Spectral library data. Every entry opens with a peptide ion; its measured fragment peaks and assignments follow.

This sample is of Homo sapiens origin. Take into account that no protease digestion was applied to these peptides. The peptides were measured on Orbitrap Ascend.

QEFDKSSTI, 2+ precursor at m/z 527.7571
118.123	6	?
120.081	9	immonium F
129.103	8	?
132.102	8	y1
135.035	6	?
136.076	9	?
157.097	8	?
184.074	19	?
195.077	5	?
212.103	5	?
215.139	4	y2-H2O
230.114	4	a2
233.150	8	y2
240.099	4	b2-H2O
244.130	4	?
284.161	5	?
425.206	12	?
435.194	9	?
444.199	6	?
467.216	9	?
484.738	11	?
499.292	4	?
500.743	4	?
502.193	4	b4-H2O
509.748	5	?
650.337	6	y6
718.303	4	b6-NH3
754.339	5	?
772.347	12	?
787.324	5	?
797.403	22	y7
805.340	4	b7-NH3
837.377	7	?
871.413	4	?
888.376	5	?
906.384	5	b8-NH3
926.453	5	y8
1001.458	10	?
1036.495	100	?
1054.559	12	?
Conf.: 99%

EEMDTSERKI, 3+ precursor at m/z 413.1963
110.071	8	?
126.055	5	?
129.066	7	?
136.076	4	?
144.066	6	?
156.077	6	?
167.082	18	?
171.077	5	int TS-H2O
189.087	12	int TS
195.077	19	?
201.070	4	?
213.087	15	?
217.083	6	int DT
231.098	6	a2
241.081	10	b2-H2O
247.075	11	int MD
259.092	5	b2
278.114	4	?
301.142	5	?
353.157	5	?
368.186	5	?
416.298	10	y3
433.706	6	?
501.278	5	int SERK
545.341	12	y4
556.237	5	?
602.326	9	?
620.336	16	?
632.374	69	y5
715.415	15	y6-H2O
717.353	8	?
733.421	84	y6
735.364	6	?
824.389	8	?
830.439	26	y7-H2O
848.449	100	y7
961.476	7	y8-H2O
979.487	43	y8
1090.522	12	y9-H2O
1171.569	5	?
Conf.: 99%